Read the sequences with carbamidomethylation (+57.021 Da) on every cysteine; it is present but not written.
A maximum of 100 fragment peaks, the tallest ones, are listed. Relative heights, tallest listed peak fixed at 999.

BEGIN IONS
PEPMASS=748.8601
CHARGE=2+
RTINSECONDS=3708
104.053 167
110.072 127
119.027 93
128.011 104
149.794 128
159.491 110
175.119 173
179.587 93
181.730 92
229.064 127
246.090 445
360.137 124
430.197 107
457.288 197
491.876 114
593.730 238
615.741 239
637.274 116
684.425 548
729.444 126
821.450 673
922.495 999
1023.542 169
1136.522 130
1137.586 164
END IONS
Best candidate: MNNNTTAPTYTLR (secure)
Mods: none
Backbone bonds with an ion: 6 of 12
Source protein: UDP-N-acetyl-D-mannosaminuronic acid transferase (wecG, Q8XAQ3)
Residues: 1-13
Organism: Escherichia coli
Measured neutral mass: 1495.706 Da
What each peak is:
104.05 imm M
175.12 y1
229.06 b2-NH3
246.09 b2
360.14 b3
821.45 y7
922.50 y8
1023.54 y9
1137.59 y10

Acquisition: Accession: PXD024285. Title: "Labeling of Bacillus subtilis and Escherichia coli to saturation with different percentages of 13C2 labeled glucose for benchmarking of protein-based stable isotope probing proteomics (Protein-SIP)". Species listed for the study: Escherichia coli and Bacillus subtilis subsp. subtilis 6051-HGW. Sample details: strain: K12; material: cells; medium: M9 minimal medium with glucose; treatment: glucose-2-13C labeling; dose: 0% 13C2 glucose (natural abundance). Digestion enzyme: trypsin. How were the spectra acquired? On Q Exactive Plus, using HCD.